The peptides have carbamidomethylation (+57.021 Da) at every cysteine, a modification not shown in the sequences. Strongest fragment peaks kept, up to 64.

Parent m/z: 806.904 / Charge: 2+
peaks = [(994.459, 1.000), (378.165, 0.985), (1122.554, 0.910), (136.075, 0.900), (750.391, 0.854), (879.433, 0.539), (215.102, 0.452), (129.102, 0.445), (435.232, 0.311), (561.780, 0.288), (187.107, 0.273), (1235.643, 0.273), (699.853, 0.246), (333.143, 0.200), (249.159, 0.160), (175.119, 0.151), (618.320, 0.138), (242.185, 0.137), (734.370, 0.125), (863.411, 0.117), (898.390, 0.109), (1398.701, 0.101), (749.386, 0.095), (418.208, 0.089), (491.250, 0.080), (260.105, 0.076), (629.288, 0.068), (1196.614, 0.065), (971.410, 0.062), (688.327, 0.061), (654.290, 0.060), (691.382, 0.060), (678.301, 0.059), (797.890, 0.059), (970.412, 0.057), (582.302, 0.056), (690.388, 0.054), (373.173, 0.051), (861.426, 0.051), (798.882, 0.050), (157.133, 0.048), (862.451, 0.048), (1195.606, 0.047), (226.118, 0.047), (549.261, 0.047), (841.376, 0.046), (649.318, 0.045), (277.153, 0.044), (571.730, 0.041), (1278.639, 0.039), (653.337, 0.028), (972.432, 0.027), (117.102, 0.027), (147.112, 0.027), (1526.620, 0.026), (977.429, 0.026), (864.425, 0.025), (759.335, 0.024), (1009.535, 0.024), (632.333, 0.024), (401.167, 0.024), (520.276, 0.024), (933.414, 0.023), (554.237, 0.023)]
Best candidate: DVYIKDEPAFPYR
Estimated confidence: confident, 99%
Lower-ranked matches: none close
Modified residues: none; Theoretical neutral mass: 1611.7933 Da; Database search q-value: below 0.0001; Observed mass: 1611.793 Da; Stretches of unproven order: P11-Y12
Ion assignments:
mz,ion
994.459,y8
378.165,b3
1122.554,y9
136.075,imm(Y)
750.391,y6
879.433,y7
215.102,b2
435.232,y3
561.780,y9²⁺
187.107,a2
1235.643,y10
699.853,y11²⁺
249.159,int YI-CO
175.119,y1
618.320,y10²⁺
242.185,int IK
734.370,b6
863.411,b7
1398.701,y11
749.386,y12²⁺
418.208,y3-NH3
491.250,b4
797.890,p-H2O²⁺
582.302,y4
373.173,int KDE
861.426,y7-H2O
277.153,int YI
653.337,y5
977.429,y8-NH3
520.276,int YIKD

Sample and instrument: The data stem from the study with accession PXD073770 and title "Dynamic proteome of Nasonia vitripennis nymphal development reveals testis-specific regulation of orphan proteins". Material from Nasonia vitripennis was analysed. The protein sample was treated with trypsin for digestion. Spectrometer: Q Exactive HF.